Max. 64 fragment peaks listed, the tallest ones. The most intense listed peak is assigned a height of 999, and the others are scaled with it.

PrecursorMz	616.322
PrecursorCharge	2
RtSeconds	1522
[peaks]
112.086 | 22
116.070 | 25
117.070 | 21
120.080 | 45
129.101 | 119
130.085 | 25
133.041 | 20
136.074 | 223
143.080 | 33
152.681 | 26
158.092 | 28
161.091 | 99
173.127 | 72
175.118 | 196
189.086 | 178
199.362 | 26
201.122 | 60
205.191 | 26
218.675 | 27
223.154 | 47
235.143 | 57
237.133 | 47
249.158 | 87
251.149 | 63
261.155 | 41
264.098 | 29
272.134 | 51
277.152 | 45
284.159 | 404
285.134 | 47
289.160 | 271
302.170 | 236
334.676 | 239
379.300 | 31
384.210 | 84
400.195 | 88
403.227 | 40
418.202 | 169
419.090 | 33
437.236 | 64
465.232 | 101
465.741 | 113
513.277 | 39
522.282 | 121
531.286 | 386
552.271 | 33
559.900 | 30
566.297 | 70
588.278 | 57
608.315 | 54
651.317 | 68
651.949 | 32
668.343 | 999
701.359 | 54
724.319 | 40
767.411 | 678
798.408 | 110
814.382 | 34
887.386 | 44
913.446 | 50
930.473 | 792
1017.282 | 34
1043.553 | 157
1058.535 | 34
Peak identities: y1+ +R (175.12); y2+ +N (289.16); y3+ +E (418.20); y4+ +I (531.29); y5+ +H (668.34); y5++ (334.68); y6+ +V (767.41); y6++ (384.21); y7+ +Y (930.47); y7++ (465.74); y8+ +I (1043.55); y8++ (522.28); b2+ +TS (189.09); b3+ +I (302.17); b4+ +Y (465.23); b6+ +VH (701.36); y1-NH3+ (158.09); y2-NH3+ (272.13); y3-H2O+ (400.20); y4-H2O+ (513.28); y5-NH3+ (651.32); y7-NH3+ (913.45); b3-H2O+ (284.16); a2+ (161.09); a4+ (437.24); internal SI-CO (173.13); internal SI (201.12); internal HI-CO (223.15); internal VH (237.13); internal IY-CO (249.16); internal HI (251.15); internal IY (277.15); immonium R-NH3 (112.09); immonium Y (136.07)
Best hit: TSIYVHIENR
Match probability: 0.99
Intensity explained: 84%
Bond coverage: 8 of 9
Neutral mass: 1230.629 Da
Stretches of unproven order: T1-S2

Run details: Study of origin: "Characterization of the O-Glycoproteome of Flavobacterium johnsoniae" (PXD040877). Sample: Flavobacterium johnsoniae UW101. Recorded for this sample: strain: UW101; material: soluble fraction; extract: SDS-PAGE gel bands, trypsin digest. Protein cleavage by trypsin. Mass spectrometer used: Orbitrap Fusion Lumos.